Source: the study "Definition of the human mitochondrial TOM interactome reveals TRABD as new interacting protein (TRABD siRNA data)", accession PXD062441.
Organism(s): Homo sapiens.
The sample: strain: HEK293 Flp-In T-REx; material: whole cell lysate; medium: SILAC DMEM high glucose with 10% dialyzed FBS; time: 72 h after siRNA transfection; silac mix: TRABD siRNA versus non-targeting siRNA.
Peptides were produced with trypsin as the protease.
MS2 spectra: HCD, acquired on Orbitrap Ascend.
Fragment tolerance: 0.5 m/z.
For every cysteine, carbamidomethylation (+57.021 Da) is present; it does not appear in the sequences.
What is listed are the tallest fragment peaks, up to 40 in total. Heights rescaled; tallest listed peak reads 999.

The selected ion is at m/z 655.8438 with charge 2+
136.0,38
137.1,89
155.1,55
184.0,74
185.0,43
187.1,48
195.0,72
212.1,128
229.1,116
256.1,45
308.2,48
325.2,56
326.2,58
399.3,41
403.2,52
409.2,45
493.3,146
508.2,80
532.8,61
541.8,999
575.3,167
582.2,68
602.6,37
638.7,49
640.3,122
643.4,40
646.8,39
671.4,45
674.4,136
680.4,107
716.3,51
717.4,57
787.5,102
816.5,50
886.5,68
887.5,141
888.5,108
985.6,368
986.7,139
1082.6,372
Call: NNPPTLVGDFTK(+8)
Probability correct: 99%
Modified residues: a heavy SILAC label on K12
Formula: C52[13C]6H91N13[15N]2O19
Mass error: -2.1 ppm
Matched intensity: 71%
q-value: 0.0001
Source protein: Serine/threonine-protein kinase 26 (STK26, Q9P289)
Location: 234-245
Species: Homo sapiens
Precursor neutral mass: 1309.673 Da
Fragment ions:
  137.1 y1-H2O
  155.1 y1
  212.1 b2-NH3
  229.1 b2
  256.1 y2
  308.2 b3-H2O
  326.2 b3
  403.2 y3
  493.3 y9++
  532.8 y10-H2O++
  541.8 y10++
  575.3 y5
  646.8 p-H2O++
  674.4 y6
  787.5 y7
  888.5 y8
  985.6 y9
  986.7 y9 M+1
  1082.6 y10